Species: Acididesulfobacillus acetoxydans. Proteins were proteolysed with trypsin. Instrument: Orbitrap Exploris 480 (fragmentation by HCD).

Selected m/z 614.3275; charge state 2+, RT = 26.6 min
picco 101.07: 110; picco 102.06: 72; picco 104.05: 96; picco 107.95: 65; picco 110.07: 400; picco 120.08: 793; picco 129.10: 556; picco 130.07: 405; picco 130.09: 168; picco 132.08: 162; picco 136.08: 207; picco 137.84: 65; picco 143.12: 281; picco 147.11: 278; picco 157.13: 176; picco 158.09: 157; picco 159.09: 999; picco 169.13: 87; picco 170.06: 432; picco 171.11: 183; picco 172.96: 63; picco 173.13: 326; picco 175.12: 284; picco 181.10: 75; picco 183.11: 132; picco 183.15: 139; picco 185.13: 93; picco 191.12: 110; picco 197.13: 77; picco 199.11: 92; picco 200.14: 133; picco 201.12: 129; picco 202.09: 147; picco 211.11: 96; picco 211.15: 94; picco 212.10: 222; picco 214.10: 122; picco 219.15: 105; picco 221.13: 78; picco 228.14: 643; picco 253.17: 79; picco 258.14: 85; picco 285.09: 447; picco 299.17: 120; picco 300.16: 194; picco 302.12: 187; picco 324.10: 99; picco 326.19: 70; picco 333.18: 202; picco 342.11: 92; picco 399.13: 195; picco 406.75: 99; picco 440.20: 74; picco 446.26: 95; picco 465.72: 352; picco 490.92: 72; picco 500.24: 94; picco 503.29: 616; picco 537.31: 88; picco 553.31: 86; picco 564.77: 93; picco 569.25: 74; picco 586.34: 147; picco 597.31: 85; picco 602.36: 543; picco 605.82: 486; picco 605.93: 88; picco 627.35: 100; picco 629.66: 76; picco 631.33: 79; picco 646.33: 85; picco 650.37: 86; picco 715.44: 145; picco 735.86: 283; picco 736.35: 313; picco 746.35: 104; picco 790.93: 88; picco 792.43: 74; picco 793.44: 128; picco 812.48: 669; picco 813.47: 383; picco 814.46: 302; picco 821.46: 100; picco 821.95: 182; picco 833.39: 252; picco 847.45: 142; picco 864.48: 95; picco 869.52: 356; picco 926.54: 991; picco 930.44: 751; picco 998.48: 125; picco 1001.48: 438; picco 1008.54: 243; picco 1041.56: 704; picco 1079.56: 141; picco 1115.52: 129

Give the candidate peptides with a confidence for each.
WDGGPIVGLGEK, probability 0.99

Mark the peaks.
immonium E = 102.06, y1-H2O = 129.10, y1-NH3 = 130.09, y1 = 147.11, immonium W = 159.09, int. GGP = 212.10, int. GLG = 228.14, y2-H2O = 258.14, int. LGE = 300.16, b2 = 302.12, y3 = 333.18, y8++ = 406.75, y4 = 446.26, y5 = 503.29, y6 = 602.36, p-NH3++ = 605.82, y7 = 715.44, y8 = 812.48, y9 = 869.52, y10 = 926.54, y11 = 1041.56

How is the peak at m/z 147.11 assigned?
Ion y1 is the peak at m/z 147.11: the last residue (K), charge 1+.